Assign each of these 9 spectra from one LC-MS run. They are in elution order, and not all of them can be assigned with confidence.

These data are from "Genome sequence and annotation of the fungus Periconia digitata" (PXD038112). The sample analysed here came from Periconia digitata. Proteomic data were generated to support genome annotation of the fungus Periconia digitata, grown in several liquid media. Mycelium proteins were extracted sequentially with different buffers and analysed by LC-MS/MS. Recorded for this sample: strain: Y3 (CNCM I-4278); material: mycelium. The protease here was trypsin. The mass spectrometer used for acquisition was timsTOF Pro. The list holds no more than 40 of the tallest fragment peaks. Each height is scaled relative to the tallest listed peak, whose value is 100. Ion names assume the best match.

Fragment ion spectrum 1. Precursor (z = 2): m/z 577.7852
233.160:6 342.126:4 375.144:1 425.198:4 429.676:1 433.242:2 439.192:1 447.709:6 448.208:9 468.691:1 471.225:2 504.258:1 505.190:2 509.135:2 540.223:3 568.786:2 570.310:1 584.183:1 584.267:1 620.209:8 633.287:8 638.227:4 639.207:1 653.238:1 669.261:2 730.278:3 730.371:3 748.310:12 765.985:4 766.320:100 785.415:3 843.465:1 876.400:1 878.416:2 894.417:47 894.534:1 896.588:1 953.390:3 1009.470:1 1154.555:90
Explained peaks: 425.198: y3, 540.223: y4, 669.261: y5, 766.320: y6, 894.417: y7, 447.709: y7++, 504.258: y8++, 730.371: b6, 748.310: y6-H2O, 375.144: y6-NH3++, 439.192: y7-NH3++, 876.400: b7-NH3, 233.160: a2, 568.786: prec-H2O++, 1154.555: prec, 342.126: int. PED, 505.190: int. PEDY
Ranking:
* FIKPEDYDK (confidence 99%)

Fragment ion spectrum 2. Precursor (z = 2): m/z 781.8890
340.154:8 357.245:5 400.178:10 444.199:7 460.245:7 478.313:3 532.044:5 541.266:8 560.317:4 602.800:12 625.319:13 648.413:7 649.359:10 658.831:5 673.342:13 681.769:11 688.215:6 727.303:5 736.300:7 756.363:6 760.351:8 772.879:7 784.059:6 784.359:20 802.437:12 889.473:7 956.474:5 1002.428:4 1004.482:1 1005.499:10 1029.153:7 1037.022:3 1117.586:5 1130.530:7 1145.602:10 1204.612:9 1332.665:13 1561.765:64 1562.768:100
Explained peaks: 560.317: y5, 802.437: y7, 889.473: y8, 1004.482: y9, 1117.586: y10, 1204.612: y11, 602.800: y11++, 1332.665: y12, 760.351: b7, 1130.530: b10, 541.266: b5-NH3, 772.879: prec-NH3++
Ranking:
* TQQSLDSIEQGVTR selected as M+1 (confidence 99%)

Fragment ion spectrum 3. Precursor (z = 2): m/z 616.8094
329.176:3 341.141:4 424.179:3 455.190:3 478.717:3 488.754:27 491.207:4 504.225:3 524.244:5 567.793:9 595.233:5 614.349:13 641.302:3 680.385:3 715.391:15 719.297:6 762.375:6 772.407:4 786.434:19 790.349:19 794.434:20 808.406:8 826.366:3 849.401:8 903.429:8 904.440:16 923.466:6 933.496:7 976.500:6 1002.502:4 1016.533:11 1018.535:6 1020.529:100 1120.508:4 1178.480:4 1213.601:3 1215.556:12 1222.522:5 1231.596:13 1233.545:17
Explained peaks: 491.207: y5, 790.349: y8, 903.429: y9, 1016.533: y10, 329.176: b3, 1231.596: prec, 904.440: y9 isotope
Ranking:
* SQIIADLGGDDK selected as M+1 (confidence 65%)

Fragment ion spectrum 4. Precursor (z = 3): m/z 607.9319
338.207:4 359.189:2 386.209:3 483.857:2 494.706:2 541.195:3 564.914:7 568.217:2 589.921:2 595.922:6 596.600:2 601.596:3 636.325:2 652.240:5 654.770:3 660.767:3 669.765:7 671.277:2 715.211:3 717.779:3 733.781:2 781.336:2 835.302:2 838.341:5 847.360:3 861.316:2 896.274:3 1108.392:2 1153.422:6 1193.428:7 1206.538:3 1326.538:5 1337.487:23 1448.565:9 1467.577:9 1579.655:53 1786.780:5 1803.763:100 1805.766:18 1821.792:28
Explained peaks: 359.189: y3, 1579.655: y13, 564.914: y14+++, 1326.538: b11, 838.341: b14++, 1448.565: y12-H2O, 338.207: b3-H2O
Ranking:
* ELIESVQYPVDHPDK + an iron(III) ion in place of three protons (+52.911 Da) (site open) (confidence 30%)

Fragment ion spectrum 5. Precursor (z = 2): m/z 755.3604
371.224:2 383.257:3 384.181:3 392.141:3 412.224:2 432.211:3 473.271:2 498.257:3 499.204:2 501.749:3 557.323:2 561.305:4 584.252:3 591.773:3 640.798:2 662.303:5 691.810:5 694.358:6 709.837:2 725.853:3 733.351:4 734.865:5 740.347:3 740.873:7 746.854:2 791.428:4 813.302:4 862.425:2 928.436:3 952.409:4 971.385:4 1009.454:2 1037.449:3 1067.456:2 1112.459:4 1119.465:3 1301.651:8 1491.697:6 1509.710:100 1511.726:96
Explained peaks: nothing assigned
Ranking: unassigned

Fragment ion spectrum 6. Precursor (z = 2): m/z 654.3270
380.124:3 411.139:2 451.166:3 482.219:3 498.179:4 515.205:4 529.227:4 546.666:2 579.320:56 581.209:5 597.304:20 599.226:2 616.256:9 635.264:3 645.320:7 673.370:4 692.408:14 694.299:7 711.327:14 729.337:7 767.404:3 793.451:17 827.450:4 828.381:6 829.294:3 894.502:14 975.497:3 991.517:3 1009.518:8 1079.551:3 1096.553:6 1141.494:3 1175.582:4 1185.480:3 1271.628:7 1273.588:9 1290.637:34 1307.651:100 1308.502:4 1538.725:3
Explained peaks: 579.320: y6, 692.408: y7, 793.451: y8, 894.502: y9, 1009.518: y10, 1096.553: y11, 597.304: y12++, 515.205: b5, 616.256: b6, 729.337: b7, 991.517: y10-H2O, 1175.582: y12-H2O, 498.179: b5-NH3, 599.226: b6-NH3, 711.327: b7-H2O, 645.320: prec-H2O++, 1307.651: prec
Ranking:
* NPSDTTIPVIGGH (confidence 99%)

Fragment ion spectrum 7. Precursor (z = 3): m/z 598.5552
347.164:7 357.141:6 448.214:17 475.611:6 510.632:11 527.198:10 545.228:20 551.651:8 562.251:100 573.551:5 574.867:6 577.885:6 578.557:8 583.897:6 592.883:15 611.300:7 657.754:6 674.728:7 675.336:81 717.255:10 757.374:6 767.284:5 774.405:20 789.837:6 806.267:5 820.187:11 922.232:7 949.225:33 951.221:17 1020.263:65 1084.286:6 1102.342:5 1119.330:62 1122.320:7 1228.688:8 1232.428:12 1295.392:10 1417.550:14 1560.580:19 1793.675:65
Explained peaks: 347.164: y3, 448.214: y4, 562.251: y5, 675.336: y6, 774.405: y7, 1417.550: y12, 820.187: b6, 949.225: b7, 1020.263: b8, 1119.330: b9, 1232.428: b10, 545.228: y5-NH3, 757.374: y7-NH3, 1560.580: y13-NH3, 592.883: prec-NH3+++
Ranking:
* SEC[Carbamidomethyl]NFEEAVLNTDGR + an iron(III) ion in place of three protons (+52.911 Da) (site open) (confidence 90%)

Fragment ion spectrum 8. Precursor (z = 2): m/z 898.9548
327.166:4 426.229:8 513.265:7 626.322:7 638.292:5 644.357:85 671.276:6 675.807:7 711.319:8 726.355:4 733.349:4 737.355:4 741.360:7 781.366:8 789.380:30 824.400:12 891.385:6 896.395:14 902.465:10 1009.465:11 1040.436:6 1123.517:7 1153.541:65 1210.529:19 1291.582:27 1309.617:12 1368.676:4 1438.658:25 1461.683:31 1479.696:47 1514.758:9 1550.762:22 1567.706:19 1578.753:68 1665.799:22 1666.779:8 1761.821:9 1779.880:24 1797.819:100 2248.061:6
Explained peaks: 644.357: y6, 737.355: b7, 1153.541: b11, 1479.696: b14, 1578.753: b15, 1665.799: b16, 1550.762: y15-NH3, 1461.683: b14-H2O, 781.366: b15-NH3++, 824.400: b16-H2O++, 327.166: int. PTQ, 426.229: int. PTQV, 513.265: int. PTQVS
Ranking:
* TQAEAVHTSDIPTQVSL (confidence 75%)

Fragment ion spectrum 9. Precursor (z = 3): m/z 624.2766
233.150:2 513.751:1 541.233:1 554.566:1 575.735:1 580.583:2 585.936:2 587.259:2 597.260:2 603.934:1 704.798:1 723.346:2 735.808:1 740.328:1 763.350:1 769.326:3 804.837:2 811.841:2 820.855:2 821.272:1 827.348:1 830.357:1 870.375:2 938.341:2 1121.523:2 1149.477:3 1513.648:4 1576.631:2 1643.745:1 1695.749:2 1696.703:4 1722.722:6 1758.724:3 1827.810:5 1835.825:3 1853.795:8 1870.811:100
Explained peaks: 233.150: y2, 723.346: y6, 1513.648: y13, 585.936: y15+++, 938.341: b8, 704.798: b12++, 769.326: b13++, 870.375: b15++, 1722.722: b15-NH3
Ranking:
* DNKPESITPIPYETTI, carrying an iron(III) ion in place of three protons (+52.911 Da) at an undetermined site (confidence 40%)